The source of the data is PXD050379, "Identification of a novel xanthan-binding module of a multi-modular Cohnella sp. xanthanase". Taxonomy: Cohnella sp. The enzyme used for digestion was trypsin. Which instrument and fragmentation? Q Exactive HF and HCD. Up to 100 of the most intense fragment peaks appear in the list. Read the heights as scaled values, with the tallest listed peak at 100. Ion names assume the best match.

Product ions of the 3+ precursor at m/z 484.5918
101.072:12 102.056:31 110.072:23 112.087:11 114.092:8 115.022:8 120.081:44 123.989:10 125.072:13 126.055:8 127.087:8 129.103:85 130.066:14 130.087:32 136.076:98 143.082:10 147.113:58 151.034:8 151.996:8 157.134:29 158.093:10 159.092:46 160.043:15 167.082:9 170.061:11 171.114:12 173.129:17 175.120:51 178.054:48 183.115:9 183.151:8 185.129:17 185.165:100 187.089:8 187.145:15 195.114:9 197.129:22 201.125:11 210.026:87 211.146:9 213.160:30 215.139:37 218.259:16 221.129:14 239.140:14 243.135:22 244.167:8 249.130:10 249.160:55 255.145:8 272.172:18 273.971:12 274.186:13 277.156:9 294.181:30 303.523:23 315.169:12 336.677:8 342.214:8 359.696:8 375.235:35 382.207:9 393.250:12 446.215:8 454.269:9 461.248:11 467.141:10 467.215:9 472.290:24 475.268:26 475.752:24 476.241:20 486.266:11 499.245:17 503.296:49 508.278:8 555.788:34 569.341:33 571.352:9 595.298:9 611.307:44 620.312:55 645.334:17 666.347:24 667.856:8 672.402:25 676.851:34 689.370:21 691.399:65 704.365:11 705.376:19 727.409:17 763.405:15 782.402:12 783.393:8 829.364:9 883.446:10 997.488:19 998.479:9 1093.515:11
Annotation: 147.113 (y1+), 294.181 (y2+), 393.250 (y3+), 197.129 (y3++), 508.278 (y4+), 645.334 (y5+), 782.402 (y6+), 883.446 (y7+), 997.488 (y8+), 499.245 (y8++), 555.788 (y9++), 620.312 (y10++), 676.851 (y11++), 213.160 (b2+), 569.341 (b5+), 129.103 (y1-H2O+), 130.087 (y1-NH3+), 277.156 (y2-NH3+), 611.307 (y10-H2O++), 667.856 (y11-H2O++), 185.165 (a2+), 102.056 (imm E), 110.072 (imm H), 120.081 (imm F)
Sequences that fit:
* VLEINTHHDVFK, probability 0.90
PTMs: none
Elemental formula: C66H102N18O19
Calculated monoisotopic mass: 1450.7569 Da
Error: -2.3 ppm
Cleavages seen: 11 of 11
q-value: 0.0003
Source protein: Chaperone protein HtpG (htpG, A0ABT6TJ15)
Neutral mass: 1450.754 Da